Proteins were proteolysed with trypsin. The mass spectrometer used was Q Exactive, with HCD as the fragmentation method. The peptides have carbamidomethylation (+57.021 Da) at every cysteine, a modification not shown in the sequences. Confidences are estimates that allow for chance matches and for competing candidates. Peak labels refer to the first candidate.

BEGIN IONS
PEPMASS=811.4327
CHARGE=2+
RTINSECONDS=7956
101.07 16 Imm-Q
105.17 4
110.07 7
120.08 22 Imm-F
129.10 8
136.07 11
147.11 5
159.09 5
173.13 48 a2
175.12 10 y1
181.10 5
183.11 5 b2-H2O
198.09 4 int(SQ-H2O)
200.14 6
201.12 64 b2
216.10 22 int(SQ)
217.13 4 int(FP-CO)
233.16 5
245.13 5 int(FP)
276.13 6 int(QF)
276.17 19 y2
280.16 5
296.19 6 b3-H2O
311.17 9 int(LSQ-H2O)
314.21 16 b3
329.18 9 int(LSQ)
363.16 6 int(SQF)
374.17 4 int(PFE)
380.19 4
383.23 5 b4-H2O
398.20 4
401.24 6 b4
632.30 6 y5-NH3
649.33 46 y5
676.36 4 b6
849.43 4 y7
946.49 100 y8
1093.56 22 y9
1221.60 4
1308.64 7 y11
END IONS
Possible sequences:
1. SILSQFPTVPFETR (99%)
Molecular formula: C75H116N18O22 | Bond coverage: 9 of 13 | Neutral mass: 1620.851 Da